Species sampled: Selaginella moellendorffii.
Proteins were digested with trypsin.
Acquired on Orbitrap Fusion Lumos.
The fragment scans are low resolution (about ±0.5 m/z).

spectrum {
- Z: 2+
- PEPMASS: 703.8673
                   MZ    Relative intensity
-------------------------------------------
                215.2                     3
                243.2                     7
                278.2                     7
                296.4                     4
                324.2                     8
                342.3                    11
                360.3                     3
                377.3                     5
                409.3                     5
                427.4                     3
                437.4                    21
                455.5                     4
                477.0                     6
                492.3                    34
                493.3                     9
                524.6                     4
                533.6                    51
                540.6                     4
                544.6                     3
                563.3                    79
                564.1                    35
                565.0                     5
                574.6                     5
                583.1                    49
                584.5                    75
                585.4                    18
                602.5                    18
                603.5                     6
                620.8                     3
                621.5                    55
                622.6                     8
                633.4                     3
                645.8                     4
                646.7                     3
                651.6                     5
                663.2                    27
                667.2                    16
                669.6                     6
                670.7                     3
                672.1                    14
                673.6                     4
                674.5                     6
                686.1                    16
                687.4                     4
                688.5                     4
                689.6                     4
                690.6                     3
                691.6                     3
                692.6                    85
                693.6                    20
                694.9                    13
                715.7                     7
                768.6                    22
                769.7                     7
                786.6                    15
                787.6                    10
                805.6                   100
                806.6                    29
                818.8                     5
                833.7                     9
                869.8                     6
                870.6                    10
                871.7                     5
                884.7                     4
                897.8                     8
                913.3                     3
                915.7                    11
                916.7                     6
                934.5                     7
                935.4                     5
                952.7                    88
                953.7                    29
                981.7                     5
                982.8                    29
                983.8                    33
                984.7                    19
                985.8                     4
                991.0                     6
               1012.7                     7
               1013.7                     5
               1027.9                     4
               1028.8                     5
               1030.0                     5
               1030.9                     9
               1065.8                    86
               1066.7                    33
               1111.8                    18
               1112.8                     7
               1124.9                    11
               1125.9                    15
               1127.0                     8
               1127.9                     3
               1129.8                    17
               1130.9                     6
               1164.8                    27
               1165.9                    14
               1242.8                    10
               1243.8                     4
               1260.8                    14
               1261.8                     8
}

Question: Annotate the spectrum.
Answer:
- y2+ +MK, 278.2
- y3+ +V, 377.3
- y4+ +D, 492.3
- y5+ +E, 621.5
- y6+ +A, 692.6
- y7+ +L, 805.6
- y8+ +M(ox), 952.7
- y8++, 477.0
- y9+ +L, 1065.8
- y9++, 533.6
- y10+ +V, 1164.8
- y10++, 583.1
- b3+ +ELV, 342.3
- b4+ +L, 455.5
- b5+ +M(ox), 602.5
- b6+ +L, 715.7
- b7+ +A, 786.6
- b8+ +E, 915.7
- b9+ +D, 1030.9
- b10+ +V, 1129.8
- b11+ +M, 1260.8
- y6-H2O+, 674.5
- b4-H2O+, 437.4
- b5-H2O+, 584.5
- b7-H2O+, 768.6
- b8-H2O+, 897.8
- b9-H2O+, 1012.7
- b10-H2O+, 1111.8
- b11-H2O+, 1242.8
- precursor-H2O++, 694.9
- y4+ isotope, 493.3
- b5-H2O+ isotope, 585.4
- y5+ isotope, 622.6
- y6+ isotope, 693.6
- b7-H2O+ isotope, 769.7
- y7+ isotope, 806.6
- b8+ isotope, 916.7
- y8+ isotope, 953.7
- b9-H2O+ isotope, 1013.7
- y9+ isotope, 1066.7
- b10-H2O+ isotope, 1112.8
- b10+ isotope, 1130.9
- y10+ isotope, 1165.9
- b11-H2O+ isotope, 1243.8
- b11+ isotope, 1261.8

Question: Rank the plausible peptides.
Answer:
* ELVLM(ox)LAEDVMK (prob. 99%)

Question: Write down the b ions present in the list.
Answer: b3, b4, b5, b6, b7, b8, b9, b10 and b11.

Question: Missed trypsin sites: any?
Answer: None were missed.